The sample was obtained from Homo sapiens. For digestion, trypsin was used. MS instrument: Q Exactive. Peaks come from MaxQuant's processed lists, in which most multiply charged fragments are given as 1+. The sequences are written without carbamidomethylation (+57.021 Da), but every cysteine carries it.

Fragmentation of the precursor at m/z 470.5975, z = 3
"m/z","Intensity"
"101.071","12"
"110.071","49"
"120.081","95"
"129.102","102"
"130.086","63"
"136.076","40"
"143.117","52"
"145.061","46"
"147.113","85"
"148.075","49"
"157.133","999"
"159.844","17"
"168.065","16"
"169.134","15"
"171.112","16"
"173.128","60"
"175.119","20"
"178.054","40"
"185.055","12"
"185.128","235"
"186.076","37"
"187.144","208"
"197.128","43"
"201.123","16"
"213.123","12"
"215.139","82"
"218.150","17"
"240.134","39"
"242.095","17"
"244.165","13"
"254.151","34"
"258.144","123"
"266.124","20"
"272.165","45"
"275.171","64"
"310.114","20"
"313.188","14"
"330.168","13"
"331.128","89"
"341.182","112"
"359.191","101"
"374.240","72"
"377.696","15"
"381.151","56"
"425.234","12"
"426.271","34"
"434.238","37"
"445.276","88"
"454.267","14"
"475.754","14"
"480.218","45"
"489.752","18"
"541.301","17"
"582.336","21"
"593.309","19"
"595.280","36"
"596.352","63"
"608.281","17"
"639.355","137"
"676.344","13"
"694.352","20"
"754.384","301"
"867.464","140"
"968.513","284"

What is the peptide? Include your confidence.
AISGLTIDGHAVGAK [99%]

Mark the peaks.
{"imm. H": 110.071, "y1-H2O": 129.102, "y1-NH3": 130.086, "int. GL-CO": 143.117, "int. SG": 145.061, "y1": 147.113, "a2": 157.133, "int. GL": 171.112, "b2": 185.128, "int. LT-CO": 187.144, "int. LT-H2O": 197.128, "y2-NH3": 201.123, "int. LT": 215.139, "y2": 218.150, "a3": 244.165, "b3-H2O": 254.151, "y3-NH3": 258.144, "int. GHA": 266.124, "b3": 272.165, "y3": 275.171, "int. DGH": 310.114, "int. TID": 330.168, "int. SGLT": 359.191, "y4": 374.240, "y8²⁺": 377.696, "int. DGHA": 381.151, "y9-H2O²⁺": 425.234, "y9²⁺": 434.238, "y5": 445.276, "y10-H2O²⁺": 475.754, "y11²⁺": 541.301, "y6": 582.336, "y7": 639.355, "y8": 754.384, "y9": 867.464, "y10": 968.513}

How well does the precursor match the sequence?
m/z calculated: 470.5964. Resulting error: +2.3 ppm.

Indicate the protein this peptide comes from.
IgGFc-binding protein (FCGBP, Q9Y6R7), residues 366 to 380.

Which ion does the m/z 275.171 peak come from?
It is y3 at m/z 275.171: the last 3 residues (GAK), charge 1+.

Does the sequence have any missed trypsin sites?
Count: 0.